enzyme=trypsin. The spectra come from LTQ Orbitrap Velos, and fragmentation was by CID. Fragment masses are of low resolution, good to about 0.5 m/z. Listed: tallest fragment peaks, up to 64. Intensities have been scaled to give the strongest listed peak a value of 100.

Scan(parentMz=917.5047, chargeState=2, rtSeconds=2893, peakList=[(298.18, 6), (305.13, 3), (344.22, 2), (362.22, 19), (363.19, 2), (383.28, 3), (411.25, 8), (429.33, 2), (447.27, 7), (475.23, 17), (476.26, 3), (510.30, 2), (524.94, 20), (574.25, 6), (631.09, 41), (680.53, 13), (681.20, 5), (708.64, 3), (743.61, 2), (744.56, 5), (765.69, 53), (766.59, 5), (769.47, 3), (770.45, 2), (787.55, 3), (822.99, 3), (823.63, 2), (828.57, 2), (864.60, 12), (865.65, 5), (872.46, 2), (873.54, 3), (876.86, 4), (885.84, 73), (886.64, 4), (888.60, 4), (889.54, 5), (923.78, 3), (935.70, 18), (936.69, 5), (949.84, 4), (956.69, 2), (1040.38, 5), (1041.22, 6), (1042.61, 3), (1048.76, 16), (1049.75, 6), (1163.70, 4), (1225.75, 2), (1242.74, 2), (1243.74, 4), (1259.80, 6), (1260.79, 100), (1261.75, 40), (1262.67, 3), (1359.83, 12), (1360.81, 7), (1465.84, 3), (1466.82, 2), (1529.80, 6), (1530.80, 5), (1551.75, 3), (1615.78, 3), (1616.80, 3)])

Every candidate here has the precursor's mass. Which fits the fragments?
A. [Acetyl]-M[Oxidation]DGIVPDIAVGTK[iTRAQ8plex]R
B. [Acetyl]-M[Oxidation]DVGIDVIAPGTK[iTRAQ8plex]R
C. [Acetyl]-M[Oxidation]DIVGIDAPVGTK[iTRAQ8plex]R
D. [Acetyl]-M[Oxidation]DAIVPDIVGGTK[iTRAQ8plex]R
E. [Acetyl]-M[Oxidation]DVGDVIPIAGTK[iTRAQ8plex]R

(A)
How many b and y ions match? 17 for A, 8 for B, 10 for C, 5 for D and 7 for E.

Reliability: 99%
Explained peaks:
- 305.13: b2
- 344.22: b3-18
- 362.22: b3
- 363.19: b3 13C
- 447.27: a4
- 475.23: b4
- 476.26: b4 13C
- 524.94: y7^2
- 574.25: b5
- 631.09: y9^2
- 680.53: y10^2
- 708.64: y3
- 765.69: y12^2 or y4
- 822.99: y13^2
- 864.60: y5
- 865.65: y5 13C
- 935.70: y6
- 936.69: y6 13C
- 1048.76: y7
- 1049.75: y7 13C
- 1163.70: y8
- 1242.74: y9-18
- 1243.74: y9-17
- 1260.79: y9
- 1261.75: y9 13C
- 1359.83: y10
- 1360.81: y10 13C